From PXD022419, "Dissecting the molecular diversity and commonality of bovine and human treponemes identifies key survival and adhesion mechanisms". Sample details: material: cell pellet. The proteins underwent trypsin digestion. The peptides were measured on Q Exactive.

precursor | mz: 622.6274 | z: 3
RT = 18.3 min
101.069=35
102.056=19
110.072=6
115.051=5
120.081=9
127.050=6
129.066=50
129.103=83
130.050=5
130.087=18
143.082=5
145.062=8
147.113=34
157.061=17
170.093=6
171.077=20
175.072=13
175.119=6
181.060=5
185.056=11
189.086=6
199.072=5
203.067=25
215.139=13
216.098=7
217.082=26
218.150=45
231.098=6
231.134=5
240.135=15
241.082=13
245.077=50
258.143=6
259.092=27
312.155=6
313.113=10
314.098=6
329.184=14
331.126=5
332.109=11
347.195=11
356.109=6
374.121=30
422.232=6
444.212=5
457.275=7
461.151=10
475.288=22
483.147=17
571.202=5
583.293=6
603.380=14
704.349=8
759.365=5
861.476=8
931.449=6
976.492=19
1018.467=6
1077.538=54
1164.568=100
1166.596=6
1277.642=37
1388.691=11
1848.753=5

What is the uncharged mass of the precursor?
1864.860 Da, which is the difference m/z − 1.00728 multiplied by 3.

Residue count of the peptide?
Number of residues: 17.

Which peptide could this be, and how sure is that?
1. AGSDEELSTDEEKKEAK: very high, 99%

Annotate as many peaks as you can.
101.069 a(2), 102.056 E immonium, 127.050 GS-H2O internal, 129.066 b(2), 129.103 y(1)-H2O, 130.087 y(1)-NH3, 145.062 GS internal, 147.113 y(1), 171.077 ST-H2O internal, 175.072 SD-CO internal, 185.056 SD-H2O internal, 189.086 ST internal, 199.072 TD-H2O internal, 203.067 SD internal, 216.098 b(3), 217.082 TD internal, 218.150 y(2), 231.098 EE-CO internal, 240.135 EK-H2O internal, 241.082 EE-H2O internal, 245.077 DE internal, 258.143 EK internal, 259.092 EE internal, 313.113 b(4)-H2O, 314.098 SDE-H2O internal, 329.184 y(3)-H2O, 331.126 b(4), 332.109 SDE internal, 347.195 y(3), 356.109 DEE-H2O internal, 374.121 DEE internal, 422.232 y(7)-H2O++, 457.275 y(4)-H2O, 461.151 SDEE internal, 475.288 y(4), 571.202 b(6)-H2O, 603.380 y(5), 759.365 y(13)-H2O++, 861.476 y(7), 976.492 y(8), 1077.538 y(9), 1164.568 y(10), 1277.642 y(11), 1388.691 y(12)-H2O

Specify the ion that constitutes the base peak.
m/z 1164.568 is due to y(10), that is, the last 10 residues (STDEEKKEAK), charge 1+.

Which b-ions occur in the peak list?
b2, b3 and b4.

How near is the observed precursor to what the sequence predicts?
Using the theoretical m/z of 622.6252, one obtains an error of +3.5 ppm.

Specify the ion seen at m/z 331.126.
m/z 331.126 is labelled b(4), which refers to the first 4 residues (AGSD), charge 1+.